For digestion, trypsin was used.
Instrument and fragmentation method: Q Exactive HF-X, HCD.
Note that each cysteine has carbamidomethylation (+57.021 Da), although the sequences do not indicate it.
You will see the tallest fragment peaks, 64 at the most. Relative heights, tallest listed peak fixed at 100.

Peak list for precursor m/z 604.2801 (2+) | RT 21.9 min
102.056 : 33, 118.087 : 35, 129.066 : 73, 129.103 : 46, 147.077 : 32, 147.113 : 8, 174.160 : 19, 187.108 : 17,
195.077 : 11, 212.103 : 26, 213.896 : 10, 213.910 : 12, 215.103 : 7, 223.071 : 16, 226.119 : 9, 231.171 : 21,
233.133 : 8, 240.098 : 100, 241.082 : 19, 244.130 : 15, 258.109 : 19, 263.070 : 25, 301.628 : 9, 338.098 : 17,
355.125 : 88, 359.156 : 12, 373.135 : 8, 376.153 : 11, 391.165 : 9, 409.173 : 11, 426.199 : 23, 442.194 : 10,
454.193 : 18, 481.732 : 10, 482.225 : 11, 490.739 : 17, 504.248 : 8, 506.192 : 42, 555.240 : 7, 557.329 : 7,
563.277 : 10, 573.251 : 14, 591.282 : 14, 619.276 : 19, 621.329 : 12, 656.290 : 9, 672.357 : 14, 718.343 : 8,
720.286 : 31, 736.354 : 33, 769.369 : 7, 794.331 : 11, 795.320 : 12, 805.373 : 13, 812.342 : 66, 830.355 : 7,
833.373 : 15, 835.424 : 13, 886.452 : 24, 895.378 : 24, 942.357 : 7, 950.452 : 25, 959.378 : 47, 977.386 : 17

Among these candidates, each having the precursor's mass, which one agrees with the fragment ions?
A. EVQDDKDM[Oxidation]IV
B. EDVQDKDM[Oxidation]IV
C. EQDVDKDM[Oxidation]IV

It's C: EQDVDKDM[Oxidation]IV. Matched b and y ions stand at 7 for A, 6 for B and 10 for C.

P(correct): 0.99
Matched peaks: {"102.056": "a1", "118.087": "y1", "187.108": "internal-DV-CO", "215.103": "internal-DV", "231.171": "y2", "240.098": "b2-H2O", "241.082": "b2-NH3", "244.130": "internal-DK", "258.109": "b2", "263.070": "internal-DM[Oxidation]", "355.125": "b3-H2O", "359.156": "internal-DKD", "373.135": "b3", "376.153": "internal-DM[Oxidation]I", "391.165": "internal-KDM[Oxidation]", "454.193": "b4-H2O", "504.248": "internal-KDM[Oxidation]I", "506.192": "internal-DKDM[Oxidation]", "557.329": "y5-CH4SO", "621.329": "y5", "672.357": "y6-CH4SO", "718.343": "y6-H2O", "736.354": "y6", "812.342": "b7-H2O", "830.355": "b7", "835.424": "y7", "886.452": "y8-CH4SO", "950.452": "y8", "959.378": "b8-H2O", "977.386": "b8"}